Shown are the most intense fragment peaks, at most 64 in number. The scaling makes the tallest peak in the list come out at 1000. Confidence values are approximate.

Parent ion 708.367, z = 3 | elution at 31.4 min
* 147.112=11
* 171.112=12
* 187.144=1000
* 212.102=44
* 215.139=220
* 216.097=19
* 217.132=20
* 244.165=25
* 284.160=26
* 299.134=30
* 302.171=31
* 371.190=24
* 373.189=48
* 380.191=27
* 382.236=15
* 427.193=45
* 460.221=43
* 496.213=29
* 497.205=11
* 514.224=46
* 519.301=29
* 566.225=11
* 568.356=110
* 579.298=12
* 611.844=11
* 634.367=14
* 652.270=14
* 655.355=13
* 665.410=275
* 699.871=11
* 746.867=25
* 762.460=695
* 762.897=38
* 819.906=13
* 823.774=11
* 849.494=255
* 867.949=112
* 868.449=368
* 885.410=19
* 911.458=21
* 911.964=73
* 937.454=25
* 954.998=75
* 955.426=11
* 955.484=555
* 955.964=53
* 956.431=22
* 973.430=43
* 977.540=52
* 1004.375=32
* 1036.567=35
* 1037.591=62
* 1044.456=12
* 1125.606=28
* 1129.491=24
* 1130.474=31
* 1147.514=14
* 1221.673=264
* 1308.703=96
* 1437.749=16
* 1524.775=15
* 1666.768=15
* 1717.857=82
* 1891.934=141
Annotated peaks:
y1: 147.112
y2: 244.165
y5: 568.356
y6: 665.410
y7: 762.460
y8: 849.494
y11: 1221.673
y12: 1308.703
y16(2+): 867.949
y17(2+): 911.458
b2: 215.139
b3: 302.171
y16-NH3: 1717.857
y18-NH3: 1891.934
b3-H2O: 284.160
b4-H2O: 371.190
a2: 187.144
internal-PN: 212.102
internal-SQ: 216.097
internal-SPN: 299.134
internal-PFQ: 373.189
internal-PNSQ: 427.193
internal-QSPF: 460.221
internal-PNSQS: 514.224
internal-PPPAR: 519.301
Candidate sequences:
1) TISSPNSQSPFQSPPPARPK, probability 0.99
Modifications: none
Bond coverage: 11 of 19
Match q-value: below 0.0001
Species: Sordaria macrospora
Observed mass: 2122.079 Da

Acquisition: The sample analysed here came from Sordaria macrospora. Recorded for this sample: strain: R19027 (wild type); genotype: wild type; genome: PRJNA391581; material: mycelium; time: 7 days; medium: BMM liquid medium; method: trypsin digestion, pH 8. Proteolytic enzyme: trypsin.